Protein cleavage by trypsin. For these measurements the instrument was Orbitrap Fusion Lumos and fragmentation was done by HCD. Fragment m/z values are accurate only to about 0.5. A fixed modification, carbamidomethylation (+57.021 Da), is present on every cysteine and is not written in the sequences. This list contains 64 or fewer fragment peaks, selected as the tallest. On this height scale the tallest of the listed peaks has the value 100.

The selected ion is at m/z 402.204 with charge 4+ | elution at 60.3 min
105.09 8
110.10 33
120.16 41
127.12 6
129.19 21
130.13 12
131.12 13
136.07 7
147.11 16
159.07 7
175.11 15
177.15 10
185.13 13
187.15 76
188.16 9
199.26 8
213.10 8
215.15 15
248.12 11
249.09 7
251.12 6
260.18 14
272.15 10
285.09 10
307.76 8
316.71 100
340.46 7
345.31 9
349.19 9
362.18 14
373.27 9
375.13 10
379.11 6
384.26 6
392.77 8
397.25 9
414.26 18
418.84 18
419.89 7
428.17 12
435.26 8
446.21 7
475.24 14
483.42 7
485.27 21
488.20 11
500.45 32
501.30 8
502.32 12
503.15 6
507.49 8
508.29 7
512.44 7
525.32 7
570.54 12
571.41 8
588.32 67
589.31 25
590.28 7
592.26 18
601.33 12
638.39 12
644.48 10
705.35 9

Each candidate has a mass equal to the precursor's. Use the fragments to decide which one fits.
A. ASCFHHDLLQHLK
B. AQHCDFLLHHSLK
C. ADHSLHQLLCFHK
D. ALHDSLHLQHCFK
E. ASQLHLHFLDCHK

A, peptide ASCFHHDLLQHLK.

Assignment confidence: 99%
Interpreted peaks: 147.11 y1; 260.18 y2; 397.25 y3; 199.26 y3++; 525.32 y4; 638.39 y5; 502.32 y8++; 644.48 y10++; 159.07 b2; 428.17 b7++; 129.19 y1-H2O; 110.10 immonium H; 120.16 immonium F